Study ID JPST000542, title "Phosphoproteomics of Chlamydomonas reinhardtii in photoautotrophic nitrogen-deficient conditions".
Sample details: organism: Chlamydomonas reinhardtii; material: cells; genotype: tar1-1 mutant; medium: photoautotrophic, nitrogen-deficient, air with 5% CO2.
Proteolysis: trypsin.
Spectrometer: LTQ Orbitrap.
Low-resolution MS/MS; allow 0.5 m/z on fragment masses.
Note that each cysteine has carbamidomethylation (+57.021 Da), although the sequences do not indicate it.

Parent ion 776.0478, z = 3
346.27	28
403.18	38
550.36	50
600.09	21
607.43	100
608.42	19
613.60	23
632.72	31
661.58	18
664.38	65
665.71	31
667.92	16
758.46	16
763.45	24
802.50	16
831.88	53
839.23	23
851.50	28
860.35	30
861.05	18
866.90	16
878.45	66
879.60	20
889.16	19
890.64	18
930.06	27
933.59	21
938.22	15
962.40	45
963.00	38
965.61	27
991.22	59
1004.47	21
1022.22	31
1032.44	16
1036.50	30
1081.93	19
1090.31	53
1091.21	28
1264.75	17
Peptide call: LTSASS(ph)APVAALDALDVGGFGGAAK
How sure: possible
Close rivals: LTSAS(ph)SAPVAALDALDVGGFGGAAK (unlikely); LTS(ph)ASSAPVAALDALDVGGFGGAAK (unlikely); LT(ph)SASSAPVAALDALDVGGFGGAAK (unlikely)
Ion assignments, taking the likeliest candidate: 346.27: y4+, 403.18: y5+, 550.36: y6+, 607.43: y7+, 664.38: y8+, 763.45: y9+, 878.45: y10+, 965.61: b10+, 1036.50: b11+, 1264.75: b13+, 632.72: b13++, 831.88: b17++, 860.35: b18++, 889.16: b19++, 962.40: b20++, 991.22: b21++, 1090.31: b24++, 851.50: b18-H2O++, 1004.47: y22-NH3++ or y22-H2O++, 608.42: y7+ isotope, 879.60: y10+ isotope